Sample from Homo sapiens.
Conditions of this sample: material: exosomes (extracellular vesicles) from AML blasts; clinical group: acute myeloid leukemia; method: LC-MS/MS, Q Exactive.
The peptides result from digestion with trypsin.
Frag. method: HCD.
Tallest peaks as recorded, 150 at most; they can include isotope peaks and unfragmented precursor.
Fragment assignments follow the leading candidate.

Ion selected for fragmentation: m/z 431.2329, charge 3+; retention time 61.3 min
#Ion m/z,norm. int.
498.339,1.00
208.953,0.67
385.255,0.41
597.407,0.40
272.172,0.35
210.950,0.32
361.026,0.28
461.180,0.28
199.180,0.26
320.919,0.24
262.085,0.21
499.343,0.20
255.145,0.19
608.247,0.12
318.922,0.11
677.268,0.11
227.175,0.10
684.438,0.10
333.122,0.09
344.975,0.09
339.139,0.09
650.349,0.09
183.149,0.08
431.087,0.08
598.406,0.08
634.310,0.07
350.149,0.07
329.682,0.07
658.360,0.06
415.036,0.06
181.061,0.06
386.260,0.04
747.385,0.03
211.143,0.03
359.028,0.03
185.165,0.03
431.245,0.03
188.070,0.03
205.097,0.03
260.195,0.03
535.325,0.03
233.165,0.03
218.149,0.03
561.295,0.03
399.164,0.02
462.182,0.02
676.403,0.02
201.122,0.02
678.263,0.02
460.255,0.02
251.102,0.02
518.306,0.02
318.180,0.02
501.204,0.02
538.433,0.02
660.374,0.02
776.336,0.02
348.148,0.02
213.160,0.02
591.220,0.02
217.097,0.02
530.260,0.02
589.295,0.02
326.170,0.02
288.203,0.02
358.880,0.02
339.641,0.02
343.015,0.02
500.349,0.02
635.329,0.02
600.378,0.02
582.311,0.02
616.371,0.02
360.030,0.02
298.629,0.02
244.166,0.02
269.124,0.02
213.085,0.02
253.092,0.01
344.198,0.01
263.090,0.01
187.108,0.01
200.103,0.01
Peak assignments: 272.172 [y_2 +PR]; 385.255 [y_3 +L]; 498.339 [y_4 +L]; 597.407 [y_5 +V]; 684.438 [y_6 +S]; 262.085 [b_2 +NM[+15.9949]]; 333.122 [b_3 +A]; 461.180 [b_4 +Q]; 608.247 [b_5 +F]; 255.145 [y_2-NH3]; 269.124 [b_3-CH4SO]; 591.220 [b_5-NH3]; 677.268 [b_6-H2O]; 776.336 [b_7-H2O]; 183.149 [int LP-CO]; 185.165 [int VL-CO]; 187.108 [int SV]; 199.180 [int LL-CO]; 200.103 [int AQ]; 211.143 [int LP]; 213.160 [int VL]; 227.175 [int LL]; 263.090 [b_2 13C]; 386.260 [y_3 13C]; 462.182 [b_4 13C]; 499.343 [y_4 13C]; 500.349 [y_4 13C2]; 598.406 [y_5 13C]
Shortlist:
#1 NM[+15.9949]AQFSVLLPR, 0.99
Modified residues: oxidation on M2 | Monoisotopic mass: 1290.6754 Da | From protein: S-methyl-5'-thioadenosine phosphorylase (MTAP, Q13126) | Species: Homo sapiens | Neutral mass: 1290.677 Da | Order not shown by the fragments: N1-M2, P10-R11